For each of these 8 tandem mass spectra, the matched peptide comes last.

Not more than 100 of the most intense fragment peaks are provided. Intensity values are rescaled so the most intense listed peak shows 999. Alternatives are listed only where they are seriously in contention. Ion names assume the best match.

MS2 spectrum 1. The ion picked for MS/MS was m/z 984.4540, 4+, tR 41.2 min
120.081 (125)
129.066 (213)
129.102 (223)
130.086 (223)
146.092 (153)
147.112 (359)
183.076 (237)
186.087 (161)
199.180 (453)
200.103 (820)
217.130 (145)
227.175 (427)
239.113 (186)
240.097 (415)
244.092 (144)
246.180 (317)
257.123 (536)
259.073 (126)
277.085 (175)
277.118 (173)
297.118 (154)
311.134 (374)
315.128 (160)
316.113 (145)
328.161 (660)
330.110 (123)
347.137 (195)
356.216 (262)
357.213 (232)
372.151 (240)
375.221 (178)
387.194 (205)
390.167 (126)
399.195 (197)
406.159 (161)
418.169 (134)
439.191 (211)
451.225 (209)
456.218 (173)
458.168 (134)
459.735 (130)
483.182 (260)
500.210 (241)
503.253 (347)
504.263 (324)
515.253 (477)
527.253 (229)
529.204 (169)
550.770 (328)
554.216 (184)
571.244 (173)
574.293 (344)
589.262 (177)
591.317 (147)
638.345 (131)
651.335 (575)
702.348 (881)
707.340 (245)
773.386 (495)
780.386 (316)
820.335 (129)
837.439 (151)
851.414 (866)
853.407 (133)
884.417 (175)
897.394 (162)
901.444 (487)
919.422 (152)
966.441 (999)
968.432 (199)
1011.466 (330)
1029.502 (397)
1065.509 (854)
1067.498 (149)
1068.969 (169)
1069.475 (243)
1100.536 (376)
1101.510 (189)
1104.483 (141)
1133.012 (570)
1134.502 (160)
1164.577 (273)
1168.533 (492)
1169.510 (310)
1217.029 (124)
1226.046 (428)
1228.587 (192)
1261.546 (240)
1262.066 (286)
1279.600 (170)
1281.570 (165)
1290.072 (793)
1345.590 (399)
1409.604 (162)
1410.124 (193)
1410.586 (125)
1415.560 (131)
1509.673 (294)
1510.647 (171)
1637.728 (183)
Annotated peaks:
Imm-F 120.081
internal GA 129.066
y1-H2O 129.102
y1-NH3 130.086
y1 147.112
internal QG 186.087
a2 199.180
internal AQ 200.103
b2 227.175
internal GAD 244.092
y2 246.180
internal QQ 257.123
internal EM[+15.9949]-H2O 259.073
internal EM[+15.9949] 277.085
internal EF 277.118
internal GADA 315.128
internal DAE 316.113
internal QAQ 328.161
internal M[+15.9949]AQ 347.137
b3 356.216
y3-H2O 357.213
internal QGAD 372.151
y3 375.221
internal LEM[+15.9949] 390.167
internal AQAQ 399.195
internal EFE 406.159
internal QAQQ 456.218
b4 503.253
y4 504.263
b5 574.293
b6-CH4SO 638.345
y5 651.335
b6 702.348
b7 773.386
y6 780.386
y7 851.414
b8-NH3 884.417
b8 901.444
y8 966.441
y18 2+ 1011.466
b9 1029.502
y9 1065.509
y19 2+ 1068.969
y19 2+ 13C 1069.475
b10 1100.536
y20 2+ 1104.483
y21 2+ 1133.012
y10 1164.577
y22 2+ 1168.533
y23-H2O 2+ 1217.029
y23 2+ 1226.046
b11 1228.587
y24 2+ 1261.546
b25-H2O 2+ 1262.066
y11 1279.600
y25-NH3 2+ 1281.570
y25 2+ 1290.072
y26-NH3 2+ 1345.590
y27-NH3 2+ 1409.604
y13 1509.673
y14 1637.728
Putative peptide: LLEM[+15.9949]AQAQQAQQGADAGADNAAQKDDDVVDAEFEEVK, 99%
Intensity explained: 72%

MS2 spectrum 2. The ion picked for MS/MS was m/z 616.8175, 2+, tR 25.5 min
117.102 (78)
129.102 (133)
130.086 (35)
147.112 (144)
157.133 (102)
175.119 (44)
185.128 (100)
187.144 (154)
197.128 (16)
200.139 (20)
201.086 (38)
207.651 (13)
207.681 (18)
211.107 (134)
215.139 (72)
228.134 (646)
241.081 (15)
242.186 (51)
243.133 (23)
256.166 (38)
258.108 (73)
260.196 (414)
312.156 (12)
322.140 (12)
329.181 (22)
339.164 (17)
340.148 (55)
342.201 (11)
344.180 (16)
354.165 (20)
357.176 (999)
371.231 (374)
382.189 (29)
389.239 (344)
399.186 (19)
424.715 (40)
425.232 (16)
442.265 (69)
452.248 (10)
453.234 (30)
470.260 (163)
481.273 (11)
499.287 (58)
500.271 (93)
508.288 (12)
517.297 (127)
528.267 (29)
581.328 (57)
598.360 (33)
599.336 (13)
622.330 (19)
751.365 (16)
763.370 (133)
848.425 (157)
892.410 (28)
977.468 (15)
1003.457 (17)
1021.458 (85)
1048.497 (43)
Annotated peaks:
a2 157.133
y1 175.119
b2 185.128
b3 256.166
y7 2+ 424.715
y4 508.288
y5 622.330
y7 848.425
y8 977.468
y9 1048.497
Putative peptide: ALAEPENYAVR, 90%
Intensity explained: 10%

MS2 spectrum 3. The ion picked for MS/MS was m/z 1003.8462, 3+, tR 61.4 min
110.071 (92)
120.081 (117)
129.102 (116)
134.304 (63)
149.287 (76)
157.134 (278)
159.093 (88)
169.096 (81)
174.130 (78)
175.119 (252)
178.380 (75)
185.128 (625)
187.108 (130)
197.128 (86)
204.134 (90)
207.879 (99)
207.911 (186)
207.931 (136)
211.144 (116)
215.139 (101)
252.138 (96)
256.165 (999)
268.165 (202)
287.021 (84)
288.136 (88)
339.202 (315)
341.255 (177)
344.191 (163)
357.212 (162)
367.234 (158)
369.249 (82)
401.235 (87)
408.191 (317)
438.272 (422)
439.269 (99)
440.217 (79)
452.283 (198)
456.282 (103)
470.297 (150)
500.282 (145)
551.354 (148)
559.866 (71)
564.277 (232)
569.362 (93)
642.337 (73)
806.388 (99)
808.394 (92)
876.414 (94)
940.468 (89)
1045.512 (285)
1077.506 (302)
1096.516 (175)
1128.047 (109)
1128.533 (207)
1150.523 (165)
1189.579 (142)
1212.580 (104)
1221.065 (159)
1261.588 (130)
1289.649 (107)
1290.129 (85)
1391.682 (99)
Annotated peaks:
Imm-H 110.071
y1-H2O 129.102
a2 157.134
Imm-W 159.093
b2 185.128
y2-NH3 187.108
internal IT-H2O 197.128
y2 204.134
internal IT 215.139
b3 256.165
internal WT 288.136
a4 341.255
y4-CH4SO 344.191
internal AAIT 357.212
b4 369.249
y4 408.191
b5-H2O 452.283
b5 470.297
y6-CH4SO 500.282
b6-H2O 551.354
y6 564.277
b6 569.362
y21-CH4SO 2+ 1045.512
y21 2+ 1077.506
y23 2+ 1221.065
y14 1391.682
Putative peptide: LAAITVWTPENVHDAIQGTADELGVGM[+15.9949]GK, 90%
Intensity explained: 54%

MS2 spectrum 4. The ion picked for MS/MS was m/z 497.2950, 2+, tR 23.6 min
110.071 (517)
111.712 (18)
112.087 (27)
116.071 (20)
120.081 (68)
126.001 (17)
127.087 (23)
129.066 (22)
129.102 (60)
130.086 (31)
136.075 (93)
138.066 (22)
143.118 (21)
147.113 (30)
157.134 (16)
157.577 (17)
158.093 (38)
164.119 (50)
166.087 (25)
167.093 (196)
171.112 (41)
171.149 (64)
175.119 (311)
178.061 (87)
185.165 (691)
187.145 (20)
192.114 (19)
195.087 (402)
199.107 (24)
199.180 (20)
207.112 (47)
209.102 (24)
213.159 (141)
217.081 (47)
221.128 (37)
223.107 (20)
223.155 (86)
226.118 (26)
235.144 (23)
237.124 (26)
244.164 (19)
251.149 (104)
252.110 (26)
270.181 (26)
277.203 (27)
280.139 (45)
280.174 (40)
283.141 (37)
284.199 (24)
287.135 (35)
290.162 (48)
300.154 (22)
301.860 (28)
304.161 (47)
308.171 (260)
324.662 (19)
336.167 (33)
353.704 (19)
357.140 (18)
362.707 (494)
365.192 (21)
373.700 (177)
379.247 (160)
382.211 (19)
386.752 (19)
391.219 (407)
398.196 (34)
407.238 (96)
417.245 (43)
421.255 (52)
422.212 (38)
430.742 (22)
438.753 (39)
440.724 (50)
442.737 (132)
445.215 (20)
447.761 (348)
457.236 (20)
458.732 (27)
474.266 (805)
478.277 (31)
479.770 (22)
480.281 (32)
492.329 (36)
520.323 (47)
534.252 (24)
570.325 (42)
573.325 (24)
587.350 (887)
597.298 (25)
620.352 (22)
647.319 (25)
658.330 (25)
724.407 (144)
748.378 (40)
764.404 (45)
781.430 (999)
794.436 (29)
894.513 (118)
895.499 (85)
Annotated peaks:
Imm-H 110.071
Imm-R-NH3 112.087
internal LG-CO 143.118
y1-NH3 158.093
internal GH-CO 167.093
internal LG 171.112
y1 175.119
a2 185.165
internal GH 195.087
b2 213.159
internal HL-CO 223.155
internal HL 251.149
b3 270.181
b6-H2O 2+ 280.174
internal LGL 284.199
y2-NH3 287.135
internal GLE 300.154
y2 304.161
internal LGH 308.171
y6-H2O 2+ 353.704
y6 2+ 362.707
internal GHLG 365.192
a4 379.247
y7-H2O 2+ 382.211
y7 2+ 391.219
b4 407.238
y3 417.245
internal LGHL 421.255
y8-H2O 2+ 438.753
y8 2+ 447.761
y4-NH3 457.236
y4 474.266
a5 492.329
b5 520.323
y5-NH3 570.325
y5 587.350
y6 724.407
y7-NH3 764.404
y7 781.430
y8 894.513
Putative peptide: VLGHLGLER, 99%
Intensity explained: 78%

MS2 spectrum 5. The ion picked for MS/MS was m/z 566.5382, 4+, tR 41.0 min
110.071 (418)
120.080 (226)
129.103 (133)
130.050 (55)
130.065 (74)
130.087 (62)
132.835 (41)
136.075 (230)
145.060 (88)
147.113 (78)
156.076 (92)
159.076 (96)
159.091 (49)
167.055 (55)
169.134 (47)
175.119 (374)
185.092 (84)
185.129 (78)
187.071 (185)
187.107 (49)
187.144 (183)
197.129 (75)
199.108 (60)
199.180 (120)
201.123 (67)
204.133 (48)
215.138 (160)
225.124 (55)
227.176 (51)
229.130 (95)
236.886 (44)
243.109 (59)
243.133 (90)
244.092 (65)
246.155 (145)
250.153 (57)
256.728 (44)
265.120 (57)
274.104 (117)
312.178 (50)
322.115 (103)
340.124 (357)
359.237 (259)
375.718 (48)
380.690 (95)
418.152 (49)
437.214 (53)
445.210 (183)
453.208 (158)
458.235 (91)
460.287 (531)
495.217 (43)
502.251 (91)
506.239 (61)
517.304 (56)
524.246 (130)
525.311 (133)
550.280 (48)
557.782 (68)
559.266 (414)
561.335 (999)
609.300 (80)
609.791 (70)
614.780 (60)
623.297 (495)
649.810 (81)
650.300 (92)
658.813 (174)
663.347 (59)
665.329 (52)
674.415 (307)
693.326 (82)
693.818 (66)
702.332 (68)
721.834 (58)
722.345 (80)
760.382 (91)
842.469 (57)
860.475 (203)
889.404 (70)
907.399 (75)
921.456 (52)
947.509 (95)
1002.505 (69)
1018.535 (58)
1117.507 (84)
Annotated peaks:
Imm-H 110.071
internal SG 145.060
internal AS 159.076
y1 175.119
internal IA 185.129
internal GE 187.071
internal LT-CO 187.144
internal LT-H2O 197.129
internal LT 215.138
internal EI-H2O 225.124
y2-NH3 229.130
internal EI 243.133
internal DQ 244.092
y2 246.155
internal SGE 274.104
b3-H2O 322.115
b3 340.124
y3 359.237
b7 2+ 380.690
internal DHIA 437.214
b8 2+ 445.210
b4 453.208
y4 460.287
internal HEID 495.217
b5-H2O 506.239
b5 524.246
b10 2+ 559.266
y5 561.335
b11-NH3 2+ 614.780
b11 2+ 623.297
b12-H2O 2+ 649.810
b12-NH3 2+ 650.300
b12 2+ 658.813
y6 674.415
b13-H2O 2+ 693.326
b13-NH3 2+ 693.818
b13 2+ 702.332
b14-H2O 2+ 721.834
b7 760.382
y8-H2O 842.469
y8 860.475
b8 889.404
y9 947.509
b9 1002.505
y10 1018.535
b10 1117.507
Putative peptide: SDHIAVHEIDQASGELTTLAR, 99%
Intensity explained: 72%

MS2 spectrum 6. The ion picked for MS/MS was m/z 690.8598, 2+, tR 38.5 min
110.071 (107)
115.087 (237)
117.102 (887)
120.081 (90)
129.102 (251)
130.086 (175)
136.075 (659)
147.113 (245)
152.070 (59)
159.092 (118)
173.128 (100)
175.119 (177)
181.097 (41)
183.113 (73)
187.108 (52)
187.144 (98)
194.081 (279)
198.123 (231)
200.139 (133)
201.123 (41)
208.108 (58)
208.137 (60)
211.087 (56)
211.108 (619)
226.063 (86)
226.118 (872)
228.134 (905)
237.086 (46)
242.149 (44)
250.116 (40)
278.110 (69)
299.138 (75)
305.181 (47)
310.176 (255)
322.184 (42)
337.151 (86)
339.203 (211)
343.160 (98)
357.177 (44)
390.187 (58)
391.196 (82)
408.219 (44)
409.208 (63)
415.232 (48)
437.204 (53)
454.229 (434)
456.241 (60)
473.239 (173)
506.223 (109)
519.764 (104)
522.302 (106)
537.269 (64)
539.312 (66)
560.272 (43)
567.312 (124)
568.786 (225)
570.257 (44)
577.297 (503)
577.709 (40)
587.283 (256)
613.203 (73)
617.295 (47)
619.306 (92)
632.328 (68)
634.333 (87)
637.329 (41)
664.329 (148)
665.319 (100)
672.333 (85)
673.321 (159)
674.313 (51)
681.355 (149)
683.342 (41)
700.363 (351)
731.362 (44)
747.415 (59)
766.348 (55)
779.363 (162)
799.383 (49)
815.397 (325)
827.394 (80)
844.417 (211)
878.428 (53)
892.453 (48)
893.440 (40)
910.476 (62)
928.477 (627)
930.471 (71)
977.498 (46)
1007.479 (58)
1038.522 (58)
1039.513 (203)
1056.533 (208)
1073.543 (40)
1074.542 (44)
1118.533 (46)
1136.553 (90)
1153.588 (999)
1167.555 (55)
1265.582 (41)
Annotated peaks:
y1-H2O 129.102
y1-NH3 130.086
Imm-Y 136.075
y1 147.113
internal QP-CO 198.123
a2 200.139
b2-NH3 211.108
internal QP 226.118
b2 228.134
internal QL 242.149
y2 310.176
internal PQL 339.203
internal DLN 343.160
internal QLD 357.177
internal LNY 391.196
internal PQLD 454.229
internal LDLN 456.241
y3 473.239
internal DLNY 506.223
y8-H2O 2+ 519.764
internal PQLDL 567.312
y9-NH3 2+ 568.786
y4-NH3 570.257
y9 2+ 577.297
y4 587.283
b6-NH3 664.329
b6 681.355
y5-NH3 683.342
y5 700.363
y6 815.397
y7 928.477
y8-H2O 1038.522
y8-NH3 1039.513
y8 1056.533
y9-NH3 1136.553
y9 1153.588
Putative peptide: VQPQLDLNYYK, 99%
Intensity explained: 64%

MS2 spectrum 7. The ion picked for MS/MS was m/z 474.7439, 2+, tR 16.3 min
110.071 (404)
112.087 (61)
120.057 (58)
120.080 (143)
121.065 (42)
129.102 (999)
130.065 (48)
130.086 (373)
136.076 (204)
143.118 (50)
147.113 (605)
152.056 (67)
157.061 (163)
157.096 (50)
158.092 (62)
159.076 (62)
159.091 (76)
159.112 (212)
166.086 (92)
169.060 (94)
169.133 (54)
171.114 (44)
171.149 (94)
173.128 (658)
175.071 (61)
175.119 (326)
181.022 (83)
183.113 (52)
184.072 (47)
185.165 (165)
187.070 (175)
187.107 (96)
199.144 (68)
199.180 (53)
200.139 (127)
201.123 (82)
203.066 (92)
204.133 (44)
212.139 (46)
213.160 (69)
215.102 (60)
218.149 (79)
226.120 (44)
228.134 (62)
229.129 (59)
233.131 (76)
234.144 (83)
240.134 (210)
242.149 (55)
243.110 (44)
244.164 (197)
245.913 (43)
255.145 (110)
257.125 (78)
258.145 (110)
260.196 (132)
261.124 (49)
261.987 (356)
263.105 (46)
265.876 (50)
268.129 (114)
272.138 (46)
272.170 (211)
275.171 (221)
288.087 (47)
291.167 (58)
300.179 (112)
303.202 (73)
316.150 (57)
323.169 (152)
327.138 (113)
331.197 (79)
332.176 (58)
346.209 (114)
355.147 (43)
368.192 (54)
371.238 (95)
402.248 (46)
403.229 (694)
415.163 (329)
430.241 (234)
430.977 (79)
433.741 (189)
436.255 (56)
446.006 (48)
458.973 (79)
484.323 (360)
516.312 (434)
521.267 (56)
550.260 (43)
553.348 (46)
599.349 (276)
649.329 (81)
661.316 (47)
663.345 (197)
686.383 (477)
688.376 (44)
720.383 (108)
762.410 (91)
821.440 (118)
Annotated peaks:
y1-H2O 129.102
y1-NH3 130.086
y1 147.113
a2 159.076
b2-H2O 169.060
b2 187.070
y2-H2O 200.139
y2-NH3 201.123
y2 218.149
internal IGA 242.149
internal GAGA 257.125
a3 258.145
b3-H2O 268.129
y3 275.171
y7-CH4SO 2+ 300.179
y7 2+ 332.176
y4 346.209
y5 403.229
b4-H2O 415.163
y6 516.312
y7-CH4SO 599.349
y7 663.345
y8 762.410
Putative peptide: EGVM[+15.9949]IGAGAK, 99%
Intensity explained: 39%

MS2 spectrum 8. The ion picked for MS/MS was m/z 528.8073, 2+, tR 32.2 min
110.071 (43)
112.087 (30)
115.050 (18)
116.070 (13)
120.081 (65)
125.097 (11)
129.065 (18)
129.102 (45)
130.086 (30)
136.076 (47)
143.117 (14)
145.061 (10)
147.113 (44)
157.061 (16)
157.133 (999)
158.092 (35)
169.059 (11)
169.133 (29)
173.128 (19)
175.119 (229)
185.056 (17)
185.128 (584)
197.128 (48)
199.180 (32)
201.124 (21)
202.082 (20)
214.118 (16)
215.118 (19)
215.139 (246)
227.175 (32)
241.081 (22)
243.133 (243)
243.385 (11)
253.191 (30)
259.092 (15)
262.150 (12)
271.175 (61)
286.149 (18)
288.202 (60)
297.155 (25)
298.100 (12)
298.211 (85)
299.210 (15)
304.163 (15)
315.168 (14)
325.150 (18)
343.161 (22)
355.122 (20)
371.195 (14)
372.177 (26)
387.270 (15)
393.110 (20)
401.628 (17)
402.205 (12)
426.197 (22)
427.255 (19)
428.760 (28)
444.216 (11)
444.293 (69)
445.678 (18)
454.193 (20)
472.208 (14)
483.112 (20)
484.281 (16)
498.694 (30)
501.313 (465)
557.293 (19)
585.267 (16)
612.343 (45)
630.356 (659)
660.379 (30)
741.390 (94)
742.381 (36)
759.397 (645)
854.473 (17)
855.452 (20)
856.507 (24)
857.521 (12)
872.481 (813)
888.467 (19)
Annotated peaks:
Imm-R-NH3 112.087
internal GG 115.050
a2 157.133
y1-NH3 158.092
y1 175.119
b2 185.128
internal IL-CO 199.180
internal GGV 214.118
internal LE-CO 215.139
internal IL 227.175
internal EE-H2O 241.081
internal LE 243.133
internal EE 259.092
y2-NH3 271.175
y2 288.202
b3 298.211
internal EGGV 343.161
y7-H2O 2+ 371.195
internal LEE 372.177
y3 387.270
b4 427.255
y4 444.293
y5 501.313
y6-H2O 612.343
y6 630.356
y7-H2O 741.390
y7 759.397
y8-H2O 854.473
y8-NH3 855.452
y8 872.481
Putative peptide: AILEEGGVIR, 99%
Intensity explained: 84%

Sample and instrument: The peptides come from proteins digested with trypsin. The spectra come from Q Exactive, and fragmentation was by HCD.